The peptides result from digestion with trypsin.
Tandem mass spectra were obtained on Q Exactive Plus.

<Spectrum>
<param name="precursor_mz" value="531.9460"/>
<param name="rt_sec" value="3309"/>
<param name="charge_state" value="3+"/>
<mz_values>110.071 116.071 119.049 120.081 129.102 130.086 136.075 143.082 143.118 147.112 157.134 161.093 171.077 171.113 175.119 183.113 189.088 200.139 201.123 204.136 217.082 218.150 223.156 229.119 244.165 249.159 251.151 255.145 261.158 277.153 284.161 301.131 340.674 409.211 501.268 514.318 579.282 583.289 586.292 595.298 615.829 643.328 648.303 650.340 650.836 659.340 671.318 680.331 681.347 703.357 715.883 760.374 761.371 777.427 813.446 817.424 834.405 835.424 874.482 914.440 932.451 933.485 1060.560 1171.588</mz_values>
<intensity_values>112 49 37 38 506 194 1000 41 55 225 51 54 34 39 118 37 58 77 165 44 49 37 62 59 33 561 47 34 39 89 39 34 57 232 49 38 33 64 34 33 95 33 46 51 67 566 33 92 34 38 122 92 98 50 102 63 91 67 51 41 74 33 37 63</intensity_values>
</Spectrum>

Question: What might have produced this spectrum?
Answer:
* YLSGLKDERENAAK (prob. 99%)

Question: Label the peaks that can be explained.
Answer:
129.102 y1-H2O
130.086 y1-NH3
136.075 imm(Y)
143.082 int(AA)
143.118 int(GL-CO)
147.112 y1
171.113 int(GL)
200.139 y2-H2O
201.123 y2-NH3
218.150 y2
249.159 a2
277.153 b2
409.211 y7^2+
615.829 y11^2+
650.340 y12-H2O^2+
650.836 y12-NH3^2+
659.340 y12^2+
680.331 b12-NH3^2+
715.883 y13^2+
760.374 b7-NH3
777.427 b7
817.424 y7
914.440 y8-H2O
932.451 y8

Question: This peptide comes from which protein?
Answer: 6-phosphogluconate dehydrogenase, decarboxylating 1, chloroplastic (PGD1, Q9SH69), residues 294 to 307; it is shared, with other genes numbering 5.

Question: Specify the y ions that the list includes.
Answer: y1, y2, y7, y8, y11, y12 and y13.

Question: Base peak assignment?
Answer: m/z 136.075, ion imm(Y), the immonium ion of tyrosine.